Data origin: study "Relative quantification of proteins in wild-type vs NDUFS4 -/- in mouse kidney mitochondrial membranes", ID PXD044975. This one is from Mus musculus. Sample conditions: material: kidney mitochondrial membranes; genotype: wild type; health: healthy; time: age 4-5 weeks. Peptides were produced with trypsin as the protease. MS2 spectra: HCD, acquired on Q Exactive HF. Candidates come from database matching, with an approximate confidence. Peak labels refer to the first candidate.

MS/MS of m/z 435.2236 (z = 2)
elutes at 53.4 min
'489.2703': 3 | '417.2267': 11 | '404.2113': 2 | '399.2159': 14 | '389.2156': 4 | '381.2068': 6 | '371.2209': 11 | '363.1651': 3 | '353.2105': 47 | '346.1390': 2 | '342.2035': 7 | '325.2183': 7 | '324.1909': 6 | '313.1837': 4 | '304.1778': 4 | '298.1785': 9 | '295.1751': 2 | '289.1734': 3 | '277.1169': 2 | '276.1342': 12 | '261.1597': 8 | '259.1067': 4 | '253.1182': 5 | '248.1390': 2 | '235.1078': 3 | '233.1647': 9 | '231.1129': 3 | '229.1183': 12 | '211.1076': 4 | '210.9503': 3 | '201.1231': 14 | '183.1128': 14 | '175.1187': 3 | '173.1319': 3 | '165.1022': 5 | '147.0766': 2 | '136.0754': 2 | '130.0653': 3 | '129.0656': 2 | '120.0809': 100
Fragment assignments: imm. F (120.0809), a(2) (201.1231), int(FQ) (276.1342), b(2) (229.1183), int(LF-28) (233.1647), int(LF) (261.1597), b(3) (342.2035), b(3)-18 (324.1909), y(2) (253.1182), int(LFQ) (389.2156), b(2)-18 (211.1076), b(4) (489.2703), y(2)-18 (235.1078), y(3)-18 (363.1651), int(FQ-28) (248.1390)
Peptide: EVLFQFS (confidence 90%)
Modified residues: none | Mass error: -0.5 ppm | Cleavages seen: 4 of 6 | Organism: Mus musculus | Specificity: one end was not made by the enzyme